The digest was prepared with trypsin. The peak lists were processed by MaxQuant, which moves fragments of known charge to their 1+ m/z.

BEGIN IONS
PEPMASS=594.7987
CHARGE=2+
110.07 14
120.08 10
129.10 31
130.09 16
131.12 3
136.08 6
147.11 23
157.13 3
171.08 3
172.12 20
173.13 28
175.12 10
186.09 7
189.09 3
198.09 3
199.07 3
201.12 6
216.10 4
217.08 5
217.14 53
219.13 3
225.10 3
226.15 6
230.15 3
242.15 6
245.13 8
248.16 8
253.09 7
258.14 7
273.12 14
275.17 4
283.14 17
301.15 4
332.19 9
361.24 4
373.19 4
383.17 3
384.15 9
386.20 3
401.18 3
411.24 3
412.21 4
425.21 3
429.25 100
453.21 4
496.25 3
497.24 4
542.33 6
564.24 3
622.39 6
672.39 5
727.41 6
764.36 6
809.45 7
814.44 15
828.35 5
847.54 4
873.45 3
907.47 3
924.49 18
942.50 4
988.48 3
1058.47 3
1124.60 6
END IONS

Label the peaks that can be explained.
m/z 147.11: y1
m/z 248.16: y2
m/z 361.24: y3
m/z 873.45: y7
m/z 988.48: y8
m/z 201.12: b2
m/z 453.21: b4
m/z 828.35: b7
m/z 129.10: y1-H2O
m/z 130.09: y1-NH3
m/z 230.15: y2-H2O
m/z 672.39: y6-CH4SO
m/z 809.45: y7-CH4SO
m/z 924.49: y8-CH4SO
m/z 764.36: b7-CH4SO
m/z 173.13: a2
m/z 425.21: a4
m/z 110.07: imm H

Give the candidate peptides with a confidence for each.
SIDHM[Oxidation]IDLTK (confidence 99%)

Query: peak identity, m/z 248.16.
The peak at m/z 248.16 belongs to y2, i.e. the last 2 residues (TK), charge 1+.